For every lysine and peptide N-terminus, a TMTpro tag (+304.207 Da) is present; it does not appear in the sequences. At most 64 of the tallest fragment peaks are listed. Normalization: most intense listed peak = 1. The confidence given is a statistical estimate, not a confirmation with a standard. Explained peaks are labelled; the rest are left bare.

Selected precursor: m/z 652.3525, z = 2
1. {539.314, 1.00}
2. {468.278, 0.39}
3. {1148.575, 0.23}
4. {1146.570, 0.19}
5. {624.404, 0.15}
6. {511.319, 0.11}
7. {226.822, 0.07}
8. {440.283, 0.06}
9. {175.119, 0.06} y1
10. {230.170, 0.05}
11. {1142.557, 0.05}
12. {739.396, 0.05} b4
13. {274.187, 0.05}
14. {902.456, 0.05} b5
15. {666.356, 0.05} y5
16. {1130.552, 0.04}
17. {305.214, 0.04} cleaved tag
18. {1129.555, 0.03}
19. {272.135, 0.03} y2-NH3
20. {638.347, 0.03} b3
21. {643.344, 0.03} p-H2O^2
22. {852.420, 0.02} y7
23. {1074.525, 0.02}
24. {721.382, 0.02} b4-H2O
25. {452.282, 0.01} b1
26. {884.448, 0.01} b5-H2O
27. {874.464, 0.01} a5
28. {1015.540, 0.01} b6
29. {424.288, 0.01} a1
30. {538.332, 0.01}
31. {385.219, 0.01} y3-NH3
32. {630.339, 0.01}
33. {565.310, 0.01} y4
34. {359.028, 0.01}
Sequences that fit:
  FGETYINR - high, 90%
Elemental formula: C53[13C]7H91N13[15N]2O17
Measured neutral mass: 1302.690 Da
Order not shown by the fragments: G2-E3

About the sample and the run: Digested with trypsin. Instrument for these spectra: Orbitrap Fusion Lumos.